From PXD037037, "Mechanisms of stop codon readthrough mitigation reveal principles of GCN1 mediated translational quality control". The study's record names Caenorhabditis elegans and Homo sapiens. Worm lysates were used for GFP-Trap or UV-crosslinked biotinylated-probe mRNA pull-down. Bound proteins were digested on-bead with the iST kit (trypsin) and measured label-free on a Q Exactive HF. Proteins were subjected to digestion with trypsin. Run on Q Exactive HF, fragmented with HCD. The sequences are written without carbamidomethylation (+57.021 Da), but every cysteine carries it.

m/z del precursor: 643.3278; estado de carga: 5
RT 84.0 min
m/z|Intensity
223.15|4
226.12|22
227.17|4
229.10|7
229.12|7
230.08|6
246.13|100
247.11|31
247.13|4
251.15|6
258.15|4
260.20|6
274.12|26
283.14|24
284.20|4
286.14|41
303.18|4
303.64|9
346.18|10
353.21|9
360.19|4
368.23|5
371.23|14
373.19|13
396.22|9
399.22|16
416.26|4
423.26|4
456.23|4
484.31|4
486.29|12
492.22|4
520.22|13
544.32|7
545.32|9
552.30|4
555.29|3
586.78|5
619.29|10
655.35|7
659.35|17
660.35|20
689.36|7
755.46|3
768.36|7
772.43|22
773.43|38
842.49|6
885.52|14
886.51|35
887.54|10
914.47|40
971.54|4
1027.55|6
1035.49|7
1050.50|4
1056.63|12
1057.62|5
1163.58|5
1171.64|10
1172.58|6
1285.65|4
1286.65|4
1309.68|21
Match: CIVM(ox)VPQWGTHQTVHLPGQLPQHEYLK (high, 90%)
Error: -1.0 ppm
Intensity explained: 41%
Organism: Homo sapiens
Observed mass: 3211.603 Da
Annotation:
246.13: a2
260.20: y2
274.12: b2
283.14: internal-PGQ
346.18: internal-VM(ox)V
360.19: internal-IVM(ox)
373.19: b3
396.22: internal-LPGQ
423.26: y3
456.23: b4-CH4SO
492.22: internal-PQHE
520.22: b4
552.30: y4
555.29: b5-CH4SO
619.29: b5
655.35: y11 2+
689.36: y5
768.36: internal-PQHEYL
914.47: y7
1027.55: y8
1309.68: y11
Further peaks fit a co-eluting peptide: IDGLLIDQIQR [z=2] - b2 229.12, b3 286.14, y2 303.18, b4 399.22, y3 416.26, y4 544.32, y5 659.35, y6 772.43, y7 885.52